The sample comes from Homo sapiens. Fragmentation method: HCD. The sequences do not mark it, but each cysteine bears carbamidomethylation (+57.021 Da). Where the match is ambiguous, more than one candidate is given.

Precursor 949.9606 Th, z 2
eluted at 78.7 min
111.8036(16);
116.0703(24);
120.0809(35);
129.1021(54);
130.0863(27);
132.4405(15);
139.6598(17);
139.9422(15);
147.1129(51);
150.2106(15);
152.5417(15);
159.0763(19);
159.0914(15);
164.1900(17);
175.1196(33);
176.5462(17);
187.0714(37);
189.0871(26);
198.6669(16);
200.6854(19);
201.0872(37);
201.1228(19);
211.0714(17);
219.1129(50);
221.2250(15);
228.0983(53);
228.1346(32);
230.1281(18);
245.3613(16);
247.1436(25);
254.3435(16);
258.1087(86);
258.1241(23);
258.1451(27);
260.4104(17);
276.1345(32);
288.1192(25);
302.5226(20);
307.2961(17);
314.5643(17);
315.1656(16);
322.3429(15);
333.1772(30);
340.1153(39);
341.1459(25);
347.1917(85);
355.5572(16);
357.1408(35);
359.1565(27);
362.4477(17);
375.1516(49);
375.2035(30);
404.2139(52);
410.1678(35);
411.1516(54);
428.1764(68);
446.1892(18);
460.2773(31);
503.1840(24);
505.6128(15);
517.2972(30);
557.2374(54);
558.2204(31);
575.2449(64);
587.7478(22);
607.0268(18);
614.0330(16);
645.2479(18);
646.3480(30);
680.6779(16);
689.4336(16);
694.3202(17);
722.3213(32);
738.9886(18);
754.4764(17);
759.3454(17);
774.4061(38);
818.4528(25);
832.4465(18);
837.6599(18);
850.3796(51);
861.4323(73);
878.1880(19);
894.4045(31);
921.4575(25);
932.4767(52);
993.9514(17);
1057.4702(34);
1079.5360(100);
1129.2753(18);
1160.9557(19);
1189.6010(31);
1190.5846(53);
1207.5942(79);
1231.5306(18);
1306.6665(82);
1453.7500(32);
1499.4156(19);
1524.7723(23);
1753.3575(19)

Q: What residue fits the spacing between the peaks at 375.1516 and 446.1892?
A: The observed gap, 71.0376, agrees with the residue mass of alanine (A), 71.0371.

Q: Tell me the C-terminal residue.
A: Alanine (A)

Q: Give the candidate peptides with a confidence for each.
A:
1. STGEAFVQFASKEIAENA	99%

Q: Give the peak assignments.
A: 774.4061 (y7), 861.4323 (y8), 932.4767 (y9), 1079.5360 (y10), 1207.5942 (y11), 1306.6665 (y12), 1524.7723 (y14), 189.0871 (b2), 375.1516 (b4), 446.1892 (b5), 187.0714 (y2-17), 228.0983 (b3-18), 357.1408 (b4-18), 428.1764 (b5-18), 575.2449 (b6-18), 258.1087 (int GEA), 288.1192 (int TGE), 359.1565 (int TGEA), 375.2035 (int FVQ), 120.0809 (immonium F)

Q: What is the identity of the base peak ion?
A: m/z 1079.5360 = y10; the last 10 residues (FASKEIAENA), charge 1+.

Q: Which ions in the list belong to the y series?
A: y7, y8, y9, y10, y11, y12 and y14.